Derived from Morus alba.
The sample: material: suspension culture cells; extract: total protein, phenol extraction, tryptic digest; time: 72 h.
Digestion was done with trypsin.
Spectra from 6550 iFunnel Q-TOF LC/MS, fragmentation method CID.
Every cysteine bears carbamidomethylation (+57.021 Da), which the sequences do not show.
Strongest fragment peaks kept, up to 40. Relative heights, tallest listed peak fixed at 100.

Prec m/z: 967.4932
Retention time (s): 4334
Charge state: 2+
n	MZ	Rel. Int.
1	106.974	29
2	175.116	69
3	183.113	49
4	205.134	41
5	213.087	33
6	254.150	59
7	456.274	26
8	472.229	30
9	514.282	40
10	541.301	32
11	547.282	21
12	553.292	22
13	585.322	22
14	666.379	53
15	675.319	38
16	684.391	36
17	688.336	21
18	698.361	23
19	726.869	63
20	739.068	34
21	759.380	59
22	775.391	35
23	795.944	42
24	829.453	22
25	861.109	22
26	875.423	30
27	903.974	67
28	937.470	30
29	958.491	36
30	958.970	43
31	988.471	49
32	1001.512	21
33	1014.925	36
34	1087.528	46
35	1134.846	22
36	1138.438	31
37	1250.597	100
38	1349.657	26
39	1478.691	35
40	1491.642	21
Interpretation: LASLAEVYVNDAFGTAHR (0.90)
Modifications: none; Precursor mass error: +1.3 ppm; Cleavages seen: 8 of 17; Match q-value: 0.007; From protein: Phosphoglycerate kinase (L484_003013, W9QWX1); Position in protein: 138-155; Order not shown by the fragments: L1-A2, S3-A5, N10-D11, A12-H17
Fragment ions:
- 175.116: y1
- 759.380: y7
- 988.471: y9
- 1087.528: y10
- 1250.597: y11
- 1349.657: y12
- 1478.691: y13
- 875.423: y16²⁺
- 456.274: b5
- 585.322: b6
- 684.391: b7
- 254.150: b3-H2O
- 666.379: b7-H2O
- 829.453: b8-H2O
- 958.491: precursor-H2O²⁺
- 958.970: precursor-NH3²⁺